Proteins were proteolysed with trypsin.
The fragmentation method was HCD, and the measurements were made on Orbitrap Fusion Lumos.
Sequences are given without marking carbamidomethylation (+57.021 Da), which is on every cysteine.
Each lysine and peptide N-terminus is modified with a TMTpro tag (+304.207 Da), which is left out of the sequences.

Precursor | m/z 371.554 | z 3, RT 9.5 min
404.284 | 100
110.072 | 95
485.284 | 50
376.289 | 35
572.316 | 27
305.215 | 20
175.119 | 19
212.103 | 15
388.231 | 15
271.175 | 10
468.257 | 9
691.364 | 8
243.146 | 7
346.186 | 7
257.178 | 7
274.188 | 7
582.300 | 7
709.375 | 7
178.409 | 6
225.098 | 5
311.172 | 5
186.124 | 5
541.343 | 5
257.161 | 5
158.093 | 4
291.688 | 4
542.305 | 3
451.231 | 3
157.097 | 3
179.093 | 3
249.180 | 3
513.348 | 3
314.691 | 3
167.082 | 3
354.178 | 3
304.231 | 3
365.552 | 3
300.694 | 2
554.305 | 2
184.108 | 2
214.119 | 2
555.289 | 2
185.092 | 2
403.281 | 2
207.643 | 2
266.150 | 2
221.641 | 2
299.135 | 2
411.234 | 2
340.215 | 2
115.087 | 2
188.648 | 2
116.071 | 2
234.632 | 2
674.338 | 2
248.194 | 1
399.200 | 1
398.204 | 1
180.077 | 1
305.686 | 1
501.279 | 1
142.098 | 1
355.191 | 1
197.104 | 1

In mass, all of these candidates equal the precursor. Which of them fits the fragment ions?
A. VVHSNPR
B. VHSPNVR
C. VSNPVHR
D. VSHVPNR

VHSPNVR, choice B.

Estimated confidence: 99%
Fragment annotation: 110.072 imm. H, 157.097 int(SP-CO), 158.093 y1-NH3, 167.082 int(SP-H2O), 175.119 y1, 184.108 int(PN-CO), 185.092 int(SP), 186.124 int(NV-CO), 197.104 int(HS-CO), 212.103 int(PN), 214.119 int(NV), 225.098 int(HS), 234.632 y4-NH3^2, 243.146 y4^2, 257.161 y2-NH3, 271.175 b2^2, 274.188 y2, 299.135 int(SPN), 305.215 whole tag, 305.686 b3-H2O^2, 311.172 int(PNV), 314.691 b3^2, 346.186 y6-H2O^2, 355.191 y6^2, 365.552 precursor-H2O^3, 376.289 a1, 388.231 y3, 398.204 int(SPNV), 404.284 b1, 411.234 b5-H2O^2, 468.257 y4-NH3, 485.284 y4, 513.348 a2, 541.343 b2, 554.305 y5-H2O, 555.289 y5-NH3, 572.316 y5, 691.364 y6-H2O, 709.375 y6